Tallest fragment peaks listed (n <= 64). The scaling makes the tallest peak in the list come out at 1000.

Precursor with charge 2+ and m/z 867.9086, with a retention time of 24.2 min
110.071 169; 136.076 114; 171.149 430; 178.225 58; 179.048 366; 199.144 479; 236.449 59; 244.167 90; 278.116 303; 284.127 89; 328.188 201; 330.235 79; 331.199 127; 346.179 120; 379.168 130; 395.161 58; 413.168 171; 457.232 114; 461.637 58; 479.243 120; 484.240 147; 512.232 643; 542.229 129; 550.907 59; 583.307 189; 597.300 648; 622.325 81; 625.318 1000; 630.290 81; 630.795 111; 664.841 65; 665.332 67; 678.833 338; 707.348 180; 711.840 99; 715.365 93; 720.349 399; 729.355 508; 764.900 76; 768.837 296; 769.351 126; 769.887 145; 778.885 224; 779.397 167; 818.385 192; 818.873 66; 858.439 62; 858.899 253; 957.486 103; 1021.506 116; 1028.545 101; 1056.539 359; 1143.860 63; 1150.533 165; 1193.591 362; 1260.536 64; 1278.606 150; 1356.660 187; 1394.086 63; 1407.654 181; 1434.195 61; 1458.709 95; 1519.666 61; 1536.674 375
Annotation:
immonium H 110.071
immonium Y 136.076
a2 171.149
y1 179.048
b2 199.144
y2 278.116
b3 328.188
y3 379.168
b4 457.232
b8 2+ 479.243
y4 542.229
b10 2+ 597.300
y10-H2O 2+ 630.795
b11 2+ 678.833
b12-H2O 2+ 720.349
b12 2+ 729.355
y12 2+ 768.837
b13-H2O 2+ 769.887
b13 2+ 778.885
y13 2+ 818.385
precursor-H2O 2+ 858.899
y8 1021.506
a9 1028.545
b9 1056.539
y9 1150.533
b10 1193.591
y10 1278.606
b11 1356.660
y11 1407.654
y12-NH3 1519.666
y12 1536.674
Suggested sequence: VVEEQESRVHYTVC(cam), firm
Formula: C73H115N21O26S | Theoretical neutral mass: 1733.8043 Da | Mass error: -0.9 ppm | Backbone bonds with an ion: 12 of 13

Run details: Derived from Homo sapiens. Fragmentation mode: HCD.